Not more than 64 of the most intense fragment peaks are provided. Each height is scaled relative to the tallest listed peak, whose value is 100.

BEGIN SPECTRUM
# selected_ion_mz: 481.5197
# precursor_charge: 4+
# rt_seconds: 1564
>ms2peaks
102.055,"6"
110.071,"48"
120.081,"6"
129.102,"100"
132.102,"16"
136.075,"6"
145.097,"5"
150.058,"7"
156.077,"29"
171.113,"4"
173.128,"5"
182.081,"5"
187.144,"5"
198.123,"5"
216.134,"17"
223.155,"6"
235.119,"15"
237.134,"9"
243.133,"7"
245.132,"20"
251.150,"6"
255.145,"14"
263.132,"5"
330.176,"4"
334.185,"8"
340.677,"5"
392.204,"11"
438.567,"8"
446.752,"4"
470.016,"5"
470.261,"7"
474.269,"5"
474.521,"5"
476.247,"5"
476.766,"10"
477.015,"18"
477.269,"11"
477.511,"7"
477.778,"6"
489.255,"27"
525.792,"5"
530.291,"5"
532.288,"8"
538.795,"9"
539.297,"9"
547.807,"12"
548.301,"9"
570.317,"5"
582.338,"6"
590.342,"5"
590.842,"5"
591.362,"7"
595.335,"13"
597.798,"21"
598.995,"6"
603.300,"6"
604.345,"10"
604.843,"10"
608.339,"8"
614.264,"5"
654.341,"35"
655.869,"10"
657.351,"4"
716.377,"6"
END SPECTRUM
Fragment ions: 110.071 immonium H, 156.077 y1, 198.123 b2-H2O, 216.134 b2, 237.134 y2-H2O, 245.132 y4²⁺, 255.145 y2, 330.176 b3, 334.185 int PHV, 392.204 y3, 446.752 b8²⁺, 477.015 parent-H2O⁴⁺, 477.269 parent-NH3⁴⁺, 489.255 y4, 538.795 b10-H2O²⁺, 539.297 b10-H2O²⁺ iso1, 547.807 b10²⁺, 595.335 b11-H2O²⁺, 603.300 y5, 604.345 b11²⁺, 604.843 b11²⁺ iso1, 716.377 y6
Candidate: SKNSKPIHTTILNPHVH (0.99)
Modified residues: none | Molecular formula: C85H139N27O24 | Monoisotopic mass: 1922.0486 Da | Mass error: +0.6 ppm | Bond coverage: 10 of 16 | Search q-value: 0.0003 | Protein match: Calcium/calmodulin-dependent protein kinase type II subunit gamma (CAMK2G, Q13555) | Residues: 484-500 | Taxon: Homo sapiens | Observed mass: 1922.050 Da | Peptide ends: one end was not made by the enzyme | Residues whose order the peaks leave open: S1-K2, S4-H8

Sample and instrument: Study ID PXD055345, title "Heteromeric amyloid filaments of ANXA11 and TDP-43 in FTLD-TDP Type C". Sample source (organism): Homo sapiens. Conditions of this sample: material: prefrontal cortex, sarkosyl-insoluble filament extract; clinical group: FTLD-TDP type C; extract: sarkosyl-insoluble, chymotrypsin digest; fraction: 3. Peptides were produced with chymotrypsin as the protease. Acquisition: HCD on Q Exactive Plus.